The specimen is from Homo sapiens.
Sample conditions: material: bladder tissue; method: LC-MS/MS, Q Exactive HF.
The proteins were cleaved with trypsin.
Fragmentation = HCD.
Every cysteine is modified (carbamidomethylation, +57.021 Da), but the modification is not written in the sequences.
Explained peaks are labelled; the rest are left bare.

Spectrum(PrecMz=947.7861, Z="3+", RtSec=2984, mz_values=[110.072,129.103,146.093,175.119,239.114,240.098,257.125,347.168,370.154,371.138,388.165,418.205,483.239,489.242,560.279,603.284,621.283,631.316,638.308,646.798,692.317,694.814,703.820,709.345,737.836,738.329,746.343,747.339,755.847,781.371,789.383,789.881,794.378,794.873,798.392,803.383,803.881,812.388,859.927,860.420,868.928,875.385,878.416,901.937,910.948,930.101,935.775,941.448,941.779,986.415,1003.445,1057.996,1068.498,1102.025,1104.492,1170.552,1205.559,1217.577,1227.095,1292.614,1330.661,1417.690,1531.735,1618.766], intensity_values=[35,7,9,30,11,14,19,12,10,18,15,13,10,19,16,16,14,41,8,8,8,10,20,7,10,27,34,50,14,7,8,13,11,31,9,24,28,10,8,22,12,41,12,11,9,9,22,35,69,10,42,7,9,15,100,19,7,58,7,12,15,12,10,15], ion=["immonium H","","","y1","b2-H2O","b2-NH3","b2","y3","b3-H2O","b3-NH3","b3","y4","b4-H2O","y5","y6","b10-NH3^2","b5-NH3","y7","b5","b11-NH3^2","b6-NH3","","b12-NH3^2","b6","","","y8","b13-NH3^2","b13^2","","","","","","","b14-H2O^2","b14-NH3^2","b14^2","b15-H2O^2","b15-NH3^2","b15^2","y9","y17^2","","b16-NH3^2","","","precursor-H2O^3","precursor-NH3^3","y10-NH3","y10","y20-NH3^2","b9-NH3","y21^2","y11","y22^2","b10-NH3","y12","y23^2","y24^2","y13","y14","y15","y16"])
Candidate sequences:
* QQMLHAQTFHSNSLLTQEDAAAAGDR isolated at M+1 0.90
Mods: none | Share of listed intensity explained: 85% | Source protein: CDP-diacylglycerol--glycerol-3-phosphate 3-phosphatidyltransferase, mitochondrial (PGS1, Q32NB8) | Protein positions: 318-343 | Neutral mass: 2840.336 Da (M+1 peak)